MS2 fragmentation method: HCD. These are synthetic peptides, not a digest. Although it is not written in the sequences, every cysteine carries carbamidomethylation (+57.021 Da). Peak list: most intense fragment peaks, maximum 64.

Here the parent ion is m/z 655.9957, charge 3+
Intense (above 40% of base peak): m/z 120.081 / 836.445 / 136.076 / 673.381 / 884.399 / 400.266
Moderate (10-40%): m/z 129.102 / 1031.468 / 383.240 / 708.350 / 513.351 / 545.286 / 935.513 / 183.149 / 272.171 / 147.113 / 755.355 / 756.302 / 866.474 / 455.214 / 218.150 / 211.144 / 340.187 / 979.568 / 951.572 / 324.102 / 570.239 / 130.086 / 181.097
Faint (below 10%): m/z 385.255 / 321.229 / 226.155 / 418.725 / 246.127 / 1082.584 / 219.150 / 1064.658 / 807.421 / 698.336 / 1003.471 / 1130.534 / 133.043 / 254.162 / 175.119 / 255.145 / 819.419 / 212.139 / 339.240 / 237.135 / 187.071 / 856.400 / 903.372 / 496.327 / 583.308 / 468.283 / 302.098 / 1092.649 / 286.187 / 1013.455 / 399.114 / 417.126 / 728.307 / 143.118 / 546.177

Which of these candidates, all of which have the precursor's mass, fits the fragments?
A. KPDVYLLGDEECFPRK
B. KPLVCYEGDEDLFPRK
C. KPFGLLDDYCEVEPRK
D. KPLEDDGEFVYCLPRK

D. b and y ions that find a matching peak: 3 for A, 4 for B, 4 for C and 17 for D.

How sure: very strong, 99%
Peak labels: 120.081 -> immonium F; 129.102 -> y1-H2O+; 130.086 -> y1-NH3+; 133.043 -> immonium C(cam); 136.076 -> immonium Y; 147.113 -> y1+; 183.149 -> int. PL-CO; 187.071 -> int. GE; 211.144 -> int. PL; 226.155 -> b2+; 254.162 -> int. PR; 286.187 -> y2-NH3+; 302.098 -> int. DGE; 321.229 -> b3-H2O+; 324.102 -> int. YC; 339.240 -> b3+; 340.187 -> int. PLE; 383.240 -> y3-NH3+; 400.266 -> y3+; 417.126 -> int. EDDG; 418.725 -> y6++; 455.214 -> int. PLED; 468.283 -> b4+; 496.327 -> y4-NH3+; 513.351 -> y4+; 570.239 -> int. FVYC; 583.308 -> b5+; 673.381 -> y5+; 698.336 -> b6+; 755.355 -> b7+; 819.419 -> y6-NH3+; 836.445 -> y6+; 856.400 -> a8+; 884.399 -> b8+; 935.513 -> y7+; 1003.471 -> a9+; 1013.455 -> b9-H2O+; 1031.468 -> b9+; 1082.584 -> y8+; 1130.534 -> b10+